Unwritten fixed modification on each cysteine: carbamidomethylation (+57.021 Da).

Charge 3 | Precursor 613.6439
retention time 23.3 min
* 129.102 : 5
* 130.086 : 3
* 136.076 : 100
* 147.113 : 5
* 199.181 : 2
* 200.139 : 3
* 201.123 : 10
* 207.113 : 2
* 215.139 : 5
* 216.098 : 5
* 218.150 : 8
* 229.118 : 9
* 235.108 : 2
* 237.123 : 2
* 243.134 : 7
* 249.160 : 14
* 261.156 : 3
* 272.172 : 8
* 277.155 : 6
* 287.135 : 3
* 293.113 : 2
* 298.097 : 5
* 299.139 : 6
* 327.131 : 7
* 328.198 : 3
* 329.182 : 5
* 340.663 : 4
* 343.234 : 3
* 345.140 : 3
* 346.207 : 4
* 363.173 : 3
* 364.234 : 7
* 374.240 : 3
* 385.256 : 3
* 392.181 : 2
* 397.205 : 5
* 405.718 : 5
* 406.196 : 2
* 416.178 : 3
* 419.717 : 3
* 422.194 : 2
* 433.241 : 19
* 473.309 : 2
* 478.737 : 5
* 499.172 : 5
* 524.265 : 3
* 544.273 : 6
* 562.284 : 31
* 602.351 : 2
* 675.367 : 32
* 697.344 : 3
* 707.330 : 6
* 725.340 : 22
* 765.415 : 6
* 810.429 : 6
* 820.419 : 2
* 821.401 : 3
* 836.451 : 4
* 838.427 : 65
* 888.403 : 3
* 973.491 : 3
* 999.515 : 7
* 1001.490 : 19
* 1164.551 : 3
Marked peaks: [(129.102, "y(1)-18"), (130.086, "y(1)-17"), (136.076, "immonium Y"), (147.113, "y(1)"), (199.181, "a(2)"), (200.139, "y(2)-18"), (201.123, "y(2)-17"), (215.139, "int. IE-28"), (216.098, "int. SQ"), (218.150, "y(2)"), (243.134, "int. IE"), (249.160, "int. LY-28"), (277.155, "int. LY"), (287.135, "int. SQA"), (298.097, "int. HC"), (327.131, "int. ESQ-18"), (328.198, "y(3)-18"), (329.182, "y(3)-17"), (345.140, "int. ESQ"), (346.207, "y(3)"), (363.173, "b(6)^2"), (364.234, "b(3)"), (406.196, "int. YIE"), (416.178, "int. ESQA"), (419.717, "b(7)^2"), (433.241, "y(4)"), (499.172, "int. HCSN"), (524.265, "b(4)"), (544.273, "y(5)-18"), (562.284, "y(5)"), (675.367, "y(6)"), (697.344, "a(6)"), (707.330, "b(6)-18"), (725.340, "b(6)"), (810.429, "a(7)"), (820.419, "b(7)-18"), (821.401, "b(7)-17"), (838.427, "b(7)"), (973.491, "a(8)"), (1001.490, "b(8)"), (1164.551, "b(9)")]
Shortlist:
  LIHCSNLYYIESQAK - near certain
Formula: C82H127N21O25S
Calculated monoisotopic mass: 1837.9033 Da
Error: +3.6 ppm
Explained intensity: 83%
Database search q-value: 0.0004
Taxon: Acetivibrio thermocellus
Order taken from the database: L1-H3, S5-N6

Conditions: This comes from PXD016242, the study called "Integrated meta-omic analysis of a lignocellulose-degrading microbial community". Experimental condition: organism: SEM1b microbial consortium (Ruminiclostridium thermocellum, Coprothermobacter proteolyticus, Methanothermobacter thermautotrophicus and others); material: cells from culture; medium: spruce cellulose medium; time: 38 h. Proteins were proteolysed with trypsin. The peptide ions were fragmented by HCD; the mass spectrometer was Q Exactive.